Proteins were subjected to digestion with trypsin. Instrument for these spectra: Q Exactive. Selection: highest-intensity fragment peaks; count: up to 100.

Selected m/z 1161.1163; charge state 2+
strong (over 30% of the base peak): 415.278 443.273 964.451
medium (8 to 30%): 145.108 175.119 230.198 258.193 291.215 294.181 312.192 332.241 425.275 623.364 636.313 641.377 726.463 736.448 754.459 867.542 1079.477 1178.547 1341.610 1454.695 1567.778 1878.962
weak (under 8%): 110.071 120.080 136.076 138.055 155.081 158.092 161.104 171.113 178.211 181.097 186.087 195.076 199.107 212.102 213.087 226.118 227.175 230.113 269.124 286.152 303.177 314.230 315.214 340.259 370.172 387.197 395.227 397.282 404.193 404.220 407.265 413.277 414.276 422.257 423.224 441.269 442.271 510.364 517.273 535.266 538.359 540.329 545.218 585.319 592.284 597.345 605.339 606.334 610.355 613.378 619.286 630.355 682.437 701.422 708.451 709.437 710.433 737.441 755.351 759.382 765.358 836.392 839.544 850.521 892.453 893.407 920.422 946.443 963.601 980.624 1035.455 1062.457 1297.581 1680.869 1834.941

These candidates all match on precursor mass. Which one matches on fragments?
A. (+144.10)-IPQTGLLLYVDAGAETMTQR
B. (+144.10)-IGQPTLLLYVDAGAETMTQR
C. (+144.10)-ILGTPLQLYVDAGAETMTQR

B, that is, (+144.10)-IGQPTLLLYVDAGAETMTQR. The matched b and y ions number 20 for A, 23 for B and 16 for C.

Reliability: very strong
Peak labels:
mz,ion
443.27,b(3)
964.45,y(9)
415.28,a(3)
145.11,whole tag
867.54,b(7)
623.36,b(5)-H2O
754.46,b(6)
175.12,y(1)
636.31,y(5)
1341.61,y(12)
258.19,b(1)
1079.48,y(10)
1454.70,y(13)
1178.55,y(11)
641.38,b(5)
312.19,internal PTL
294.18,internal PTL-H2O
726.46,a(6)
230.20,a(1)
736.45,b(6)-H2O
1878.96,y(17)
425.28,internal PTLL
1567.78,y(14)
980.62,b(8)
893.41,y(8)
315.21,b(2)
136.08,imm(Y)
181.10,internal PT-H2O
535.27,y(4)
199.11,internal PT
303.18,y(2)
286.15,y(2)-NH3
387.20,y(3)-NH3
946.44,y(9)-H2O
230.11,internal TQ
701.42,internal PTLLLY
158.09,y(1)-NH3
227.18,internal LL
765.36,y(6)
839.54,a(7)
171.11,internal PT-CO
538.36,internal PTLLL
613.38,a(5)
226.12,internal QP
1680.87,y(15)
212.10,internal TQ-H2O
1062.46,y(10)-NH3
836.39,y(7)
540.33,b(4)
619.29,y(5)-NH3
850.52,b(7)-NH3
186.09,internal GQ
340.26,internal LLL
963.60,b(8)-NH3